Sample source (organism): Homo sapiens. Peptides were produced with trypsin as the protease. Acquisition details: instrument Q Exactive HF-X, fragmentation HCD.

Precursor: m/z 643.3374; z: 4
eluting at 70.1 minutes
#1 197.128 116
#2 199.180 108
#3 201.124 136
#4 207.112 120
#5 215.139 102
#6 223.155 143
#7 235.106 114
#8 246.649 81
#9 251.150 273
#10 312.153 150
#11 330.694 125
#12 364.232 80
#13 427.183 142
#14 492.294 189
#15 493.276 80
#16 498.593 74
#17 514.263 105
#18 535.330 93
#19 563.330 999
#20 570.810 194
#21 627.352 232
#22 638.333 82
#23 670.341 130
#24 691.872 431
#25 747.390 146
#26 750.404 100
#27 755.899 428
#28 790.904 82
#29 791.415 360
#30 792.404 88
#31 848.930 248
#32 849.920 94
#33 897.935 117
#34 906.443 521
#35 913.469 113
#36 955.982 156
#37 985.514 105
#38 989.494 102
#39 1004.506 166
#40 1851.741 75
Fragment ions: 514.263 (y8++) | 570.810 (y9++ +L) | 627.352 (y10++ +I) | 691.872 (y11++ +E) | 755.899 (y12++ +Q) | 791.415 (y13++ +A) | 848.930 (y14++ +D) | 906.443 (y15++ +D) | 955.982 (y16++ +V) | 1004.506 (y17++ +P) | 251.150 (b2 +HL) | 364.232 (b3 +L) | 492.294 (b4 +Q) | 246.649 (b4++) | 563.330 (b5 +A) | 330.694 (b6++ +P) | 989.494 (b9 +VDD) | 747.390 (y12-NH3++) | 897.935 (y15-NH3++) | 223.155 (a2) | 197.128 (internal PV) | 312.153 (internal PVD) | 427.183 (internal PVDD) | 493.276 (internal EILH)
Call: HLLQAPVDDAQEILHSRFPMPR (confidence 99%)
Formula: C114H180N34O32S
Backbone bonds with an ion: 13 of 21
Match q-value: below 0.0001
Protein: Protein transport protein Sec23A (SEC23A, Q15436)
Position in protein: 683-704
Organism: Homo sapiens
Stretches of unproven order: H1-L2, H15-R22